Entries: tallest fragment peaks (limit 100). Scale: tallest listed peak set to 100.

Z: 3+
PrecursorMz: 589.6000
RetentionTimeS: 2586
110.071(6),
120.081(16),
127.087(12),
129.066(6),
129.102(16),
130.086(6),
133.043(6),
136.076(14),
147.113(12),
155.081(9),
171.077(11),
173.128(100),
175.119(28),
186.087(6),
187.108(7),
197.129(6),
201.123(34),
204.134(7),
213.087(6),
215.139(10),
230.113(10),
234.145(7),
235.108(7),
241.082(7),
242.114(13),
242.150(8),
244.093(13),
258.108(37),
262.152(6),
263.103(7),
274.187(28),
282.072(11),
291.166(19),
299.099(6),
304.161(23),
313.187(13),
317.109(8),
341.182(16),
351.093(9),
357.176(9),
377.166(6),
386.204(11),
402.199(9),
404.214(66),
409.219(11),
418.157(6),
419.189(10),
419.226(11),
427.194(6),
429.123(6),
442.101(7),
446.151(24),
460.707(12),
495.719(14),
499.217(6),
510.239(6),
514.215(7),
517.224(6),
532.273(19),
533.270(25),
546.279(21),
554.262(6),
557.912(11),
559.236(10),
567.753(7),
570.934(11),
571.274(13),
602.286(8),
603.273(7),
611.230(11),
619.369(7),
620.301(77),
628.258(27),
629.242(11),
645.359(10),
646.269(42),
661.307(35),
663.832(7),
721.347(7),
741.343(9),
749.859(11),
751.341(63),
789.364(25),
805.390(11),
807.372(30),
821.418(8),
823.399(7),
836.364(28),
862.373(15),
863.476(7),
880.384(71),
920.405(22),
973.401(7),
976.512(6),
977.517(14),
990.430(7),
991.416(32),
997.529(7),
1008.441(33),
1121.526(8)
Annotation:
mz,ion
147.113,y(1) +K
234.145,y(2) +S
291.166,y(3) +G
419.226,y(4) +Q
533.270,y(5) +N
620.301,y(6) +S
751.341,y(7) +M
880.384,y(8) +E
1008.441,y(9) +Q
1121.526,y(10) +L
201.123,b(2) +TV
517.224,b(5) +SDN
646.269,b(6) +E
129.102,y(1)-H2O
130.086,y(1)-NH3
402.199,y(4)-NH3
602.286,y(6)-H2O
603.273,y(6)-NH3
862.373,y(8)-H2O
990.430,y(9)-H2O
991.416,y(9)-NH3
495.719,y(9)-H2O++
499.217,b(5)-H2O
628.258,b(6)-H2O
629.242,b(6)-NH3
741.343,b(7)-H2O
173.128,a(2)
186.087,internal QG
187.108,internal VS
230.113,internal QE-CO
242.150,internal LQ
244.093,internal NE
258.108,internal QE
299.099,internal SDN-H2O
317.109,internal SDN
357.176,internal NEL
446.151,internal SDNE
First choice: TVSDNELQEMSNQGSK
Estimated confidence: 99%
Chemical formula: C69H115N21O31S
Theoretical neutral mass: 1765.7789 Da
Mass error: -0.4 ppm
Share of listed intensity explained: 50%
Cleavages seen: 12 of 15
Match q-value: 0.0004
Protein match: Clusterin (CLU, P10909)
Location: 25-40
Species: Homo sapiens
Peptide ends: one end was not made by the enzyme
Residues whose order the peaks leave open: T1-V2, S3-N5

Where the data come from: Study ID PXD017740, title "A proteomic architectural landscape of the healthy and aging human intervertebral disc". Sample organism: Homo sapiens. Sample details: material: intervertebral disc; extract: 4M guanidine hydrochloride extract, tryptic peptides; fraction: high pH reversed-phase fraction 2. enzyme=trypsin. Instrument: Orbitrap Fusion Lumos, HCD.